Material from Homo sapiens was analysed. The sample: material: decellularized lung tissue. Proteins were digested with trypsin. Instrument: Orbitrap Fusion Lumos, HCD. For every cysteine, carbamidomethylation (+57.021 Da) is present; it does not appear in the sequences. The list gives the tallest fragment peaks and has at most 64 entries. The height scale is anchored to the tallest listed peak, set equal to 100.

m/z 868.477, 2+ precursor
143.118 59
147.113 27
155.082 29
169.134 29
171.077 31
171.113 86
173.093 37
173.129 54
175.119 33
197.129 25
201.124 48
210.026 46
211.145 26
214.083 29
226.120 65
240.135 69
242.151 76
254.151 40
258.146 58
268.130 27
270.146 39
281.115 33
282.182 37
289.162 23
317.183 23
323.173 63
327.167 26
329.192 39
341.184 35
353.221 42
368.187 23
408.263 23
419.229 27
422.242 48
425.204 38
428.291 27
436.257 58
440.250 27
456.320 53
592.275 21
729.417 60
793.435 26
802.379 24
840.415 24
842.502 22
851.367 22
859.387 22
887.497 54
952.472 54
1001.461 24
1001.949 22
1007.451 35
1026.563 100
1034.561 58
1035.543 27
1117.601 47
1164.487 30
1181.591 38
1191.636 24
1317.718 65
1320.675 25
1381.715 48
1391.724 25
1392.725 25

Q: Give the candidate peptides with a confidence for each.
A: VAAISLM[Oxidation]FSTGSLIGPR, secure, 99%

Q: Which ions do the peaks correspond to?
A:
143.118: a2
171.113: b2
175.119: y1
242.151: b3
329.192: y3
887.497: y9
1034.561: y10
1117.601: y11-CH4SO
1181.591: b12
1317.718: y13-CH4SO
1381.715: y13

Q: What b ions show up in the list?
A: b2, b3 and b12.